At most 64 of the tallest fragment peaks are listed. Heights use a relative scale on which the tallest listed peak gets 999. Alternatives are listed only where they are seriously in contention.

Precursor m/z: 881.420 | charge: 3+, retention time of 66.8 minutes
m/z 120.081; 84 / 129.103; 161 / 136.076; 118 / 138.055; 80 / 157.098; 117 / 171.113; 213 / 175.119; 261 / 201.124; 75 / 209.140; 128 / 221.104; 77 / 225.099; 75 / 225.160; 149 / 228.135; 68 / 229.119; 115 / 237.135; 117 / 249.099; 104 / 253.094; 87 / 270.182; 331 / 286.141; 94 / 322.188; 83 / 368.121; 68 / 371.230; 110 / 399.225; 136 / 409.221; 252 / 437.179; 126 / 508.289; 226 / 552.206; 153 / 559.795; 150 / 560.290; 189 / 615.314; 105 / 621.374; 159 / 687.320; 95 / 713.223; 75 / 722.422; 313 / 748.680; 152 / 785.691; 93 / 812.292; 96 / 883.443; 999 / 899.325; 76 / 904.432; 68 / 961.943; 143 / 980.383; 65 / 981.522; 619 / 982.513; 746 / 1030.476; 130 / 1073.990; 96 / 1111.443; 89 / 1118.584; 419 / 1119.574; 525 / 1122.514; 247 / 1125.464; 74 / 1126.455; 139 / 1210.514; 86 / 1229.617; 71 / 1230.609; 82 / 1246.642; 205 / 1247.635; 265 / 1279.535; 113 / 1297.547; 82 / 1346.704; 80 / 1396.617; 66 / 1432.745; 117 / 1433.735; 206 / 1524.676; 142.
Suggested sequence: unassigned

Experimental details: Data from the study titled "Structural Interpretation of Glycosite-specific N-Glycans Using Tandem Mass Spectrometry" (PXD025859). Proteins were proteolysed with trypsin. Spectra were acquired by HCD fragmentation; the instrument was Orbitrap Fusion Lumos.